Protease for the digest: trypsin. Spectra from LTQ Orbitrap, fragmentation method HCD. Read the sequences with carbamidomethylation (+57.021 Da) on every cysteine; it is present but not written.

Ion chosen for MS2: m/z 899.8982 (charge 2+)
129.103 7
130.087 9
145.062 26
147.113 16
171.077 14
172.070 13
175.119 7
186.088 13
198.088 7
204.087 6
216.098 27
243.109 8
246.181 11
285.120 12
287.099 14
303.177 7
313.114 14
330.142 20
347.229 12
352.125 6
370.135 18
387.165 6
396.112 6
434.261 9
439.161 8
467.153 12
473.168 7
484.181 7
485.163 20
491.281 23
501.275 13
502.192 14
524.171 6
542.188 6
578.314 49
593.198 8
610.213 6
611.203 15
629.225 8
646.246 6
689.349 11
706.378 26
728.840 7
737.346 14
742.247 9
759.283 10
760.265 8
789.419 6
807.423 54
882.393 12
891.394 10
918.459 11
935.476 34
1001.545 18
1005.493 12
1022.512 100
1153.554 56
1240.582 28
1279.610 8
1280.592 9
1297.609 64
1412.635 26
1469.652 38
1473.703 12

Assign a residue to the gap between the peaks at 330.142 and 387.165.
The peaks are 57.023 apart, matching glycine (G) with residue mass 57.021.

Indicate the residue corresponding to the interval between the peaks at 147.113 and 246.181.
Observed difference: 99.068. Matching residue: valine (V). Residue mass: 99.068.

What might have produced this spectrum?
SGANGDGSMSQTQSGSTVK (confidence 99%)

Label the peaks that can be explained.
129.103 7 y1-18
130.087 9 y1-17
145.062 26 b2
147.113 16 y1
171.077 14 ?
172.070 13 internal NG
175.119 7 ?
186.088 13 internal AN
198.088 7 b3-18
204.087 6 ?
216.098 27 b3
243.109 8 internal GAN
246.181 11 y2
285.120 12 ?
287.099 14 internal NGD
303.177 7 ?
313.114 14 b4-17
330.142 20 b4
347.229 12 y3
352.125 6 ?
370.135 18 b5-17
387.165 6 b5
396.112 6 ?
434.261 9 y4
439.161 8 ?
467.153 12 ?
473.168 7 ?
484.181 7 b6-18
485.163 20 b6-17
491.281 23 y5
501.275 13 ?
502.192 14 b6
524.171 6 ?
542.188 6 b7-17
578.314 49 y6
593.198 8 ?
610.213 6 ?
611.203 15 ?
629.225 8 b8-17
646.246 6 b8
689.349 11 y7-17
706.378 26 y7
728.840 7 ?
737.346 14 ?
742.247 9 ?
759.283 10 b9-18
760.265 8 b9-17
789.419 6 y8-18
807.423 54 y8
882.393 12 ?
891.394 10 parent-17(2+)
918.459 11 y9-17
935.476 34 y9
1001.545 18 ?
1005.493 12 y10-17
1022.512 100 y10
1153.554 56 y11
1240.582 28 y12
1279.610 8 y13-18
1280.592 9 y13-17
1297.609 64 y13
1412.635 26 y14
1469.652 38 y15
1473.703 12 ?

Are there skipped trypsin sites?
No, none.

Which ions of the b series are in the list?
b2, b3, b4, b5, b6 and b8.

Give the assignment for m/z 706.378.
m/z 706.378 corresponds to y7, i.e. the last 7 residues (QSGSTVK), charge 1+.

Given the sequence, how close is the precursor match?
The error is +1.1 ppm relative to the theoretical m/z of 899.8972.